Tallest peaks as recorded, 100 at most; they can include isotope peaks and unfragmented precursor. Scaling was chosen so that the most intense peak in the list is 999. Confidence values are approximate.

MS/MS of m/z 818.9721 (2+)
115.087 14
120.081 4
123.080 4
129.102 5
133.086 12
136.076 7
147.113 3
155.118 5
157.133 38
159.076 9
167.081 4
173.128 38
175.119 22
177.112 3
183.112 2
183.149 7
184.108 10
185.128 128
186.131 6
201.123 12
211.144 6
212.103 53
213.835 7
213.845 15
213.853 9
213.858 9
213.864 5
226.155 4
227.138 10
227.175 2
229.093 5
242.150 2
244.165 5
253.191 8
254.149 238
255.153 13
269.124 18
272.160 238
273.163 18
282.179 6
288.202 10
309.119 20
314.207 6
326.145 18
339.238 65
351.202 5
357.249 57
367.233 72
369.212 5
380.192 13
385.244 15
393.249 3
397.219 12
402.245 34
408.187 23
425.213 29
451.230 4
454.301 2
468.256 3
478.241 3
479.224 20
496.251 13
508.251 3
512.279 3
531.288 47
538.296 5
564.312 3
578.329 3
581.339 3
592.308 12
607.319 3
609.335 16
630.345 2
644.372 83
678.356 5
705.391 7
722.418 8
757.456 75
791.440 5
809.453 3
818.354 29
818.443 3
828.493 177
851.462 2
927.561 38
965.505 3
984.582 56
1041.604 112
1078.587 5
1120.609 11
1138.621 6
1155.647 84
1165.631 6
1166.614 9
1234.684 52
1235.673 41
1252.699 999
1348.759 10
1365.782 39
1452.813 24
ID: IASLPNGGVALLENLR (0.99)
Mods: none | Molecular formula: C72H125N21O22 | Theoretical neutral mass: 1635.9308 Da | Source protein: Phosphoglycerate kinase (pgk, P74421) | Residues: 107-122 | Species: Synechocystis sp. | Measured neutral mass: 1635.930 Da | Order taken from the database: I1-A2
Peak labels: y1 at 175.119 | y2 at 288.202 | y3 at 402.245 | y4 at 531.288 | y5 at 644.372 | y6 at 757.456 | y7 at 828.493 | y8 at 927.561 | y9 at 984.582 | y10 at 1041.604 | y11 at 1155.647 | y11++ at 578.329 | y12 at 1252.699 | y13 at 1365.782 | y14 at 1452.813 | b2 at 185.128 | b3 at 272.160 | b4 at 385.244 | b9 at 809.453 | y11-NH3 at 1138.621 | y12-H2O at 1234.684 | y13-NH3 at 1348.759 | b3-H2O at 254.149 | b4-H2O at 367.233 | b9-H2O at 791.440 | a2 at 157.133 | a3 at 244.165 | a4 at 357.249 | AS internal at 159.076 | SL-CO internal at 173.128 | SL-H2O internal at 183.112 | LP-CO internal at 183.149 | PN-CO internal at 184.108 | SL internal at 201.123 | LP internal at 211.144 | PN internal at 212.103 | LL internal at 227.175 | NGG internal at 229.093 | PNG internal at 269.124 | PNGG internal at 326.145 | ASLP internal at 369.212 | PNGGV internal at 425.213 | PNGGVA internal at 496.251 | b2 iso1 at 186.131 | b3-H2O iso1 at 255.153 | b3 iso1 at 273.163

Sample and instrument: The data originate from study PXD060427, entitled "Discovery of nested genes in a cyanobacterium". Organism: Synechocystis sp. PCC 6803. Recorded for this sample: strain: PCC 6803; material: cells; genotype: wild type with plasmid pVZ322S expressing Chr1_116115-3xFLAG; treatment: bait: Chr1_116115-3xFLAG; time: 24 h after rhamnose induction; medium: CD medium (high-density cultivation); extract: anti-FLAG co-immunoprecipitation eluate. The enzyme used for digestion was trypsin. Mass spectrometer used: Q Exactive HF. Processing: isotope clusters collapsed and converted to charge 1; other peaks left as measured.